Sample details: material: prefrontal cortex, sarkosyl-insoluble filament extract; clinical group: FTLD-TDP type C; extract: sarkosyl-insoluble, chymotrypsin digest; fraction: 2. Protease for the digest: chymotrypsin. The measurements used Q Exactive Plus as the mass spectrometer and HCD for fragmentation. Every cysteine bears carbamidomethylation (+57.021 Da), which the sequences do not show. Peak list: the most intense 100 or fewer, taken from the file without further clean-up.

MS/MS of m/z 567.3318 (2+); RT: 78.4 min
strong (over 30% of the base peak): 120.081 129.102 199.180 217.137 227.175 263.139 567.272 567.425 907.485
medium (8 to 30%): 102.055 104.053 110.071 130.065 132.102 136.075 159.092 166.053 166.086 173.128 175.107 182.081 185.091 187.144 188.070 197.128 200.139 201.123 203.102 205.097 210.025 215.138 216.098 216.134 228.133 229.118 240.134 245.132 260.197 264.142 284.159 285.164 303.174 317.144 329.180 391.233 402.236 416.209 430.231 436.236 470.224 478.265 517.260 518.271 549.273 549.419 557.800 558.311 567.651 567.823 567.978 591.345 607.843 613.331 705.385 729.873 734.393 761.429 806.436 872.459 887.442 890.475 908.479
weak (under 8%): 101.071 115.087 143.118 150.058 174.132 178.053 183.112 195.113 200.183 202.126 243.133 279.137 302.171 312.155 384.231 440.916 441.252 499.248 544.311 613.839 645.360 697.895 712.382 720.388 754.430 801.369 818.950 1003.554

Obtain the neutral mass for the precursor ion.
1132.649 Da, i.e. (m/z − 1.00728) × 2.

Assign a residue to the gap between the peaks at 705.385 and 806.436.
Observed 101.051, residue mass 101.048, matched to threonine (T).

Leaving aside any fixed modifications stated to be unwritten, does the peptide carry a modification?
None to report.

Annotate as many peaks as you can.
199.180 a2; 263.139 y2; 120.081 immonium F; 227.175 b2; 907.485 y8; 166.086 y1; 430.231 int(LTTN); 317.144 int(TTN); 478.265 y4; 806.436 y7; 391.233 y3; 705.385 y6; 591.345 y5; 264.142 y2 isotope; 329.180 int(TNL); 416.209 int(TNLS); 200.183 a2 isotope; 1003.554 y9-NH3

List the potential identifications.
ILTTNLSKPF
Match confidence: 0.99